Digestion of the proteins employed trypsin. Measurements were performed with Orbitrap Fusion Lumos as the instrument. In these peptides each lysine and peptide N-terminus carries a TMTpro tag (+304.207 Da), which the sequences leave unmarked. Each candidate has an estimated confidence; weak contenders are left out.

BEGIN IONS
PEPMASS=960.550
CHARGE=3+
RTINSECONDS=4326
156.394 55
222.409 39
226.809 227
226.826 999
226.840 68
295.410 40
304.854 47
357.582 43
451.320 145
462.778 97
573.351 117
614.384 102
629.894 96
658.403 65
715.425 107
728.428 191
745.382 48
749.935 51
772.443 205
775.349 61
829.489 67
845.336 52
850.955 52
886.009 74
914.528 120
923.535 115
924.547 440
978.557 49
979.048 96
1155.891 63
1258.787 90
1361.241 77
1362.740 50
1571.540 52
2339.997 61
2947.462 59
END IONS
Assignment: RLTTIANALGNNINGQPVNYK (prob. 99%)
Mods: only the fixed ones
Calculated mass: 2878.6274 Da
Backbone bonds with an ion: 11 of 20
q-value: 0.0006
Precursor neutral mass: 2878.628 Da
Order taken from the database: R1-A8, I13-N14, P17-V18
Annotation: y1 = 451.320, y5 2+ = 462.778, b8 2+ = 573.351, y2 = 614.384, b9 2+ = 629.894, b10 2+ = 658.403, b11 2+ = 715.425, y3 = 728.428, b12 2+ = 772.443, b14 2+ = 886.009, b15 2+ = 914.528, y5 = 924.547, b16 2+ = 978.557, b9 = 1258.787